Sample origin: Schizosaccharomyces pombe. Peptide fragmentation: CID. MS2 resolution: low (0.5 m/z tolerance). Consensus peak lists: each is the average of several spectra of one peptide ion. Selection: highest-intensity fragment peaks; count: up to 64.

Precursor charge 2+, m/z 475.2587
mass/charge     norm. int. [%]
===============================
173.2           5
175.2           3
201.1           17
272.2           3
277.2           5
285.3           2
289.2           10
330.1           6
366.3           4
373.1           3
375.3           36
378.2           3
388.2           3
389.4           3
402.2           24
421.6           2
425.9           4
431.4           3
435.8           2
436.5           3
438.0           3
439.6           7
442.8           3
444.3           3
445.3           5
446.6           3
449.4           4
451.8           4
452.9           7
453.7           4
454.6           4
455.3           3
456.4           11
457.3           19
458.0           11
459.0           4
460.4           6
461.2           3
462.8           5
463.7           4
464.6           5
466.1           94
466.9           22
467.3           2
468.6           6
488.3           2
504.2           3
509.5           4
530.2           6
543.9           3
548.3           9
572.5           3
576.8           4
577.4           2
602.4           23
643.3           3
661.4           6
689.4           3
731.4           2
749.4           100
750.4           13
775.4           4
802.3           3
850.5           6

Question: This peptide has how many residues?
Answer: 8 residues.

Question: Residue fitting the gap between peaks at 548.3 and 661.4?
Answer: The residue mass of leucine or isoleucine (L/I) is 113.1, which matches the gap of 113.1.

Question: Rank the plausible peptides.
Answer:
  VTFEAINR | 99%

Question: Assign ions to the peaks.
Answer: 175.2 y1, 289.2 y2, 402.2 y3, 602.4 y5, 749.4 y6, 375.3 y6++, 850.5 y7, 201.1 b2, 548.3 b5, 661.4 b6, 775.4 b7, 272.2 y2-NH3, 731.4 y6-H2O, 530.2 b5-H2O, 643.3 b6-H2O, 173.2 a2, 466.1 p-H2O++, 750.4 y6 isotope

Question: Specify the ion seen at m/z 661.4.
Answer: m/z 661.4 is b6: the first 6 residues (VTFEAI), charge 1+.